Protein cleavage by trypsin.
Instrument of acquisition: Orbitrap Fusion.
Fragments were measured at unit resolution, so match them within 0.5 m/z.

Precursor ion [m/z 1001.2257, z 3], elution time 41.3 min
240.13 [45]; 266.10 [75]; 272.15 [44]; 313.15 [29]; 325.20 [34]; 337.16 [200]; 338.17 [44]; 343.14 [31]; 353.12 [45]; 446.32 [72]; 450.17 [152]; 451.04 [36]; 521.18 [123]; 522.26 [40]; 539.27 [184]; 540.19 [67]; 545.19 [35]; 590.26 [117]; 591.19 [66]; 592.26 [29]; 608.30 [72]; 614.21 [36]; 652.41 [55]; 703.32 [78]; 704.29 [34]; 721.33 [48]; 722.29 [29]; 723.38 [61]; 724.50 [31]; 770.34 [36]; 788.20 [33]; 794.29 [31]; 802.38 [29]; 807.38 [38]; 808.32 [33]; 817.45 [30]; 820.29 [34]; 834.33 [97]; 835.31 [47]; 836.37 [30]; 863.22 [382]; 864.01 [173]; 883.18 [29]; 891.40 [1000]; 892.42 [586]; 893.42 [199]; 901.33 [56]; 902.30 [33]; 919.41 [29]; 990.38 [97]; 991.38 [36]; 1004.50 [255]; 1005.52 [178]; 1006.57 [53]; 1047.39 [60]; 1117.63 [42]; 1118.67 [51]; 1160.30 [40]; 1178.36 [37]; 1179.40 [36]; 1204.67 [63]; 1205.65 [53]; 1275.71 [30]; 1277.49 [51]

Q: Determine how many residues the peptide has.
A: 32 residues in total.

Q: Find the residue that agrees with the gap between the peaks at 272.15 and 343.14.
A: The match is alanine (A): gap 70.99, residue mass 71.04.

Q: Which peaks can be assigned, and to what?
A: y(2) (272.15), b(4) (313.15), y(3) (343.14), y(5)-18 (521.18), y(5) (539.27), y(5) M+1 (540.19), b(6) (545.19), b(7)-18 (614.21), y(6) (652.41), y(7) (723.38), y(7) M+1 (724.50), b(18)^2 (807.38), y(18)^2 (863.22), y(9) (891.40), y(9) M+1 (892.42), b(10)-18 (901.33), b(10)-18 M+1 (902.30), b(10) (919.41), b(11) (990.38), b(11) M+1 (991.38), y(10) (1004.50), y(10) M+1 (1005.52), b(12) (1047.39), y(11) (1117.63), y(12) (1204.67), y(12) M+1 (1205.65), y(13) (1275.71), b(14) (1277.49)

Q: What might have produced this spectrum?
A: AVAAMTSSSLAGMVPPAALASILPAALPVAPR
Estimated confidence: 99%

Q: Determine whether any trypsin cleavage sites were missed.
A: No missed cleavages.

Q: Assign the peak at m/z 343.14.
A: Ion: y(3). m/z: 343.14. Corresponds to the last 3 residues (APR), charge 1+.

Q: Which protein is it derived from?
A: LD24714p (Prp40, Q9VQK5, Drosophila melanogaster), residues 143 to 174.

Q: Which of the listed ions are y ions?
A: y2, y3, y5, y6, y7, y9, y10, y11, y12, y13 and y18.